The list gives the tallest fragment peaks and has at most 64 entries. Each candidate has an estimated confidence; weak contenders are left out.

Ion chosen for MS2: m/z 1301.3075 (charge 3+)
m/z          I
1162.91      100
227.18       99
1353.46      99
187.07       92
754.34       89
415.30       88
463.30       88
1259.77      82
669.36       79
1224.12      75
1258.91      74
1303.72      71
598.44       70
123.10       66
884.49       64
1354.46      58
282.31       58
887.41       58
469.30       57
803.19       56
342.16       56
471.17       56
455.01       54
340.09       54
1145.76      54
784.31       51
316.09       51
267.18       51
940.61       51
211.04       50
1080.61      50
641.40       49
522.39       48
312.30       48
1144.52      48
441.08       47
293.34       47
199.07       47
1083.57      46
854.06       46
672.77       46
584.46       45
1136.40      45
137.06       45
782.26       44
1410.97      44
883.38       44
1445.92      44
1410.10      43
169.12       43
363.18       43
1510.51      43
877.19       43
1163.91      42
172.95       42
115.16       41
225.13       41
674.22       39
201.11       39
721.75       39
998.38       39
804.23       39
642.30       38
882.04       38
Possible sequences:
1. VSLDPELEEALTSASDTELC(+57.02)DLAAILGM(+15.99)HNLITNTK isolated at M+1 - tentative
2. VSLDPELEEALTSASDTELC(+57.02)DLAAILGM(+15.99)HN(+0.98)LITNTK - doubtful
3. VSLDPELEEALTSASDTELC(+57.02)DLAAILGM(+15.99)HNLITN(+0.98)TK - doubtful
Neutral mass: 3900.901 Da (M+1 peak)
Assignments (top candidate): 187.07 [b2], 415.30 [b4], 463.30 [y4], 641.40 [b6], 754.34 [b7], 803.19 [y7], 883.38 [b8], 940.61 [y8], 1083.57 [b10], 1144.52 [y10], 1258.91 [y23++], 1353.46 [y25++], 1410.10 [y26++]

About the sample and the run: This sample is of Homo sapiens origin. Sample conditions: strain: HEK293T; material: cells; extract: GFP-Trap immunoprecipitation. The protein sample was treated with trypsin for digestion. Fragmentation: HCD; instrument: Orbitrap Fusion. Fragments were measured at unit resolution, so match them within 0.5 m/z.